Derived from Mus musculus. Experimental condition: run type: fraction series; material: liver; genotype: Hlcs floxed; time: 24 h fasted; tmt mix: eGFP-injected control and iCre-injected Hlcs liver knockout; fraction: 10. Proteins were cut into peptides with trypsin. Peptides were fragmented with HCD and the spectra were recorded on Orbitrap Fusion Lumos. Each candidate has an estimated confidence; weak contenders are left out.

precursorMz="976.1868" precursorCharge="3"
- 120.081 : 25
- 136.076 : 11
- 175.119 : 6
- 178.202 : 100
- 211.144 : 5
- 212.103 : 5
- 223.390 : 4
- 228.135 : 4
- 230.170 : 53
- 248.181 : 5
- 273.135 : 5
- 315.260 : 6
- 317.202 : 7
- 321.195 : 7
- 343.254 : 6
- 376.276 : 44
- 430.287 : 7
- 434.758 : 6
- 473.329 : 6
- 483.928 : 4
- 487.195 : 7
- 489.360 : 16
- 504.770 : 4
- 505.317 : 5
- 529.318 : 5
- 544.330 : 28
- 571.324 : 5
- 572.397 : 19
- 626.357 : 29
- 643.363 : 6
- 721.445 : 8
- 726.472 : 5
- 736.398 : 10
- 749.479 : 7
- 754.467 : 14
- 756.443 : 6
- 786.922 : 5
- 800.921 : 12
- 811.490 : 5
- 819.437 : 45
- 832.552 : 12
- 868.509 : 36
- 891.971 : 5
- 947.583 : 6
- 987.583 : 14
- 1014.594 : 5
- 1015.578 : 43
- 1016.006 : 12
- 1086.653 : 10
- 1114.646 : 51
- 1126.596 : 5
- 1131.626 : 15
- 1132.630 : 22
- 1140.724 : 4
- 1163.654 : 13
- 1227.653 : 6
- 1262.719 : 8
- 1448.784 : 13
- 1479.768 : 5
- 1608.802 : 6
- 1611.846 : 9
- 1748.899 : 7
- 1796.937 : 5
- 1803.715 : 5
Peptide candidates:
1. (tmt)-SINPLGGFVHYGEVTN(deam)DFIM(ox)LK(tmt): probable
Mods: a TMT 6/10/11-plex tag on the N-terminus, deamidation on N16, oxidation on M20 and a TMT 6/10/11-plex tag on K22
Elemental formula: C129[13C]8H210N28[15N]2O38S
Error: +1.1 ppm
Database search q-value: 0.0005
Fragment matches:
  120.08 Imm-F
  136.08 Imm-Y
  211.14 int(PL)
  212.10 int(NP)
  228.14 int(IN)
  230.17 intact tag
  317.20 b1
  376.28 y1
  430.29 b2
  487.20 int(HYGE)
  489.36 y2
  544.33 b3
  571.32 int(PLGGFV)
  572.40 y3-CH4SO
  626.36 b10^2
  726.47 a5
  736.40 b12^2
  749.48 y4
  754.47 b5
  800.92 b13^2
  811.49 b6
  832.55 y5-CH4SO
  868.51 b7
  891.97 b15-H2O^2
  947.58 y6-CH4SO
  987.58 a8
  1015.58 b8
  1016.01 b17^2
  1086.65 a9
  1114.65 b9
  1126.60 y7
  1163.65 y8-CH4SO
  1227.65 y8
  1262.72 y9-CH4SO
  1448.78 y11-CH4SO
  1611.85 y12-CH4SO
  1748.90 y13-CH4SO